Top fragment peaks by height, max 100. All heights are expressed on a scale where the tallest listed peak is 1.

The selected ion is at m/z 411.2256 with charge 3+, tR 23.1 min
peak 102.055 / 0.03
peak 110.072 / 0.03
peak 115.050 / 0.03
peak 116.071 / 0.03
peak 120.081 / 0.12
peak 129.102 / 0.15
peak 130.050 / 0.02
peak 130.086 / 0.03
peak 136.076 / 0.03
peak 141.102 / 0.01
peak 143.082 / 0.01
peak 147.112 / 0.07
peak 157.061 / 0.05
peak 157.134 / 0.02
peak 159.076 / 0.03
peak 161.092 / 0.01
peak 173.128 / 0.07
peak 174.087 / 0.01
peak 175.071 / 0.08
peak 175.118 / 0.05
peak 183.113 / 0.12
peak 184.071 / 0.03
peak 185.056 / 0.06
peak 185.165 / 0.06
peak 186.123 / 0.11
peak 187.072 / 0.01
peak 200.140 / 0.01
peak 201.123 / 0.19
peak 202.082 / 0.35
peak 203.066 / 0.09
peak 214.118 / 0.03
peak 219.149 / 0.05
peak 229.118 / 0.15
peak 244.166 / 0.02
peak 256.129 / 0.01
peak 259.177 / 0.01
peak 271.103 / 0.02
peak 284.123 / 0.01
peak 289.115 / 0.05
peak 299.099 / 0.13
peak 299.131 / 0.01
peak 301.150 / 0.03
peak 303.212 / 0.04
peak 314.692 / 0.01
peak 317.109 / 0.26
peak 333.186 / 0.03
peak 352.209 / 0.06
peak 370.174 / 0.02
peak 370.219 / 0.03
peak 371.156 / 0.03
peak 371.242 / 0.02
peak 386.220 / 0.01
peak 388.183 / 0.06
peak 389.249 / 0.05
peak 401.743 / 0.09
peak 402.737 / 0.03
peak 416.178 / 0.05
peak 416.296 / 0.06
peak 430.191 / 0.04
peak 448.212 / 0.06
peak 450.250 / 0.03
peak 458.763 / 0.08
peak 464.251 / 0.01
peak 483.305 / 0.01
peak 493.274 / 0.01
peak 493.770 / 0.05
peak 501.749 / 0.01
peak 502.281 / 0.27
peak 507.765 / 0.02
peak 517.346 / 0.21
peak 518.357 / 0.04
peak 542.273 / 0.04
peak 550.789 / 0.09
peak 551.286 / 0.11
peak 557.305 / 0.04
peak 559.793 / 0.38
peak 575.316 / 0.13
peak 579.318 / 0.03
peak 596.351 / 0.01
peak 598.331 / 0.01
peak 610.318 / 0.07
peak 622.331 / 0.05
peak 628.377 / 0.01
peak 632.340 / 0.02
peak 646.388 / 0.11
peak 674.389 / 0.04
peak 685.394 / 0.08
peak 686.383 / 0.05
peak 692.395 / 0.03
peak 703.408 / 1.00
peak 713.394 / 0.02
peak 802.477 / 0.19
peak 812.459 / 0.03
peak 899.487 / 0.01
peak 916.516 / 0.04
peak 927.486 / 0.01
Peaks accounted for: 102.055 imm(E), 129.102 y1-H2O, 130.086 y1-NH3, 147.112 y1, 159.076 internal GE-CO, 174.087 internal SN-CO, 175.071 internal DS-CO, 184.071 internal SN-H2O, 185.056 internal DS-H2O, 186.123 internal NV-CO, 187.072 internal GE, 200.140 y3-NH3^2, 201.123 a2, 202.082 internal SN, 203.066 internal DS, 214.118 internal NV, 229.118 b2, 259.177 y4^2, 299.099 internal DSN-H2O, 301.150 internal SNV, 303.212 y2, 314.692 y5-H2O^2, 317.109 internal DSN, 352.209 y6^2, 371.242 internal TLR, 401.743 y7^2, 416.178 internal DSNV, 416.296 y3, 430.191 b4, 450.250 y8-NH3^2, 458.763 y8^2, 493.274 y9-H2O^2, 493.770 y9-NH3^2, 502.281 y9^2, 517.346 y4, 550.789 y10-H2O^2, 551.286 y10-NH3^2, 559.793 y10^2, 628.377 y5-H2O, 646.388 y5, 685.394 y6-H2O, 686.383 y6-NH3, 703.408 y6, 802.477 y7, 899.487 y8-NH3, 916.516 y8
Peptide matches:
1. IDSNVGETLRK (high)
Modifications: none
Chemical formula: C51H90N16O19
Bond coverage: 10 of 10
Observed mass: 1230.655 Da
Residues the ladder does not order: none

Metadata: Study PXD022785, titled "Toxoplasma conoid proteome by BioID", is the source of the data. Species sampled: Toxoplasma gondii RH. Recorded for this sample: strain: RH Δku80 TATi; material: tachyzoites; treatment: biotin; dose: 150 µM; time: 24 h; medium: ED1 medium in human foreskin fibroblasts; extract: streptavidin pulldown. The enzyme used for digestion was trypsin. Analysis was carried out on Q Exactive.